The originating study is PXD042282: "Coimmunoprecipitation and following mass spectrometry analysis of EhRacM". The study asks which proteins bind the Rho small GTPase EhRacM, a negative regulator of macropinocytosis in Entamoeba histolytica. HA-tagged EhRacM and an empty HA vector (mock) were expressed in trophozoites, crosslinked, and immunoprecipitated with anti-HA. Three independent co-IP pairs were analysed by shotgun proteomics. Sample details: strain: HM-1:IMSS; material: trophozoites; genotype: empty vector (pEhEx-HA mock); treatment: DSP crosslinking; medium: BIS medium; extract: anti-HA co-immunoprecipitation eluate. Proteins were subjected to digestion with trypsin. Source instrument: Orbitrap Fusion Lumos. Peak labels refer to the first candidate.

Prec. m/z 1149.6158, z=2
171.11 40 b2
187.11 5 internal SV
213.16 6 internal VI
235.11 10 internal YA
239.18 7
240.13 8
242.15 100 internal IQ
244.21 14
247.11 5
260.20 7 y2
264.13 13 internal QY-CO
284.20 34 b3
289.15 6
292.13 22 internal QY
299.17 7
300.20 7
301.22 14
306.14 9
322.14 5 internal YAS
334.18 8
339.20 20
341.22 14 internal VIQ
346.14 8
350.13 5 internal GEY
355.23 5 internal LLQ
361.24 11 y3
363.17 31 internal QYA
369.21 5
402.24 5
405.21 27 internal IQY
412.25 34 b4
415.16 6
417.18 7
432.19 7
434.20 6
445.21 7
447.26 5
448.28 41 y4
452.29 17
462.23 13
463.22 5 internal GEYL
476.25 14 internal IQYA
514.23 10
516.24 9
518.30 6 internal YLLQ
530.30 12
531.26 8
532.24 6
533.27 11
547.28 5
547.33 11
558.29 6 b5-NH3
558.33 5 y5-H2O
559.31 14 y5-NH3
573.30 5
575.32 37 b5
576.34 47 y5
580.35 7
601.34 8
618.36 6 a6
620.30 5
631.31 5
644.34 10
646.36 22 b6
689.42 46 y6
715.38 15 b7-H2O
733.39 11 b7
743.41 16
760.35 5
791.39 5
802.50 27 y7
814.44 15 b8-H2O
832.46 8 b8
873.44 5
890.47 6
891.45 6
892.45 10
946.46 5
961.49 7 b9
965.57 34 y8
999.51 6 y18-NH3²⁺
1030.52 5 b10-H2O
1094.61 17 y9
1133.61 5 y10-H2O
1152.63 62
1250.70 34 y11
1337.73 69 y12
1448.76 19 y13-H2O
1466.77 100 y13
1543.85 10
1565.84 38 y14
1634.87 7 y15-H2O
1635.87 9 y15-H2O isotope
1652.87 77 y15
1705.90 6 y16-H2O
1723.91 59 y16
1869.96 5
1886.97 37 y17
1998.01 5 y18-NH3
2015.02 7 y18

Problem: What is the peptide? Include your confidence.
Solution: AVIQYASVESVGEYLLQSTLK - almost certain

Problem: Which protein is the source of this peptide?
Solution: phosphatidylinositol 3-kinase (EHI_095130, C4M4S6), residues 161 to 181.

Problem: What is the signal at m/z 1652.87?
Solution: The peak at m/z 1652.87 belongs to y15, i.e. the last 15 residues (SVESVGEYLLQSTLK), charge 1+.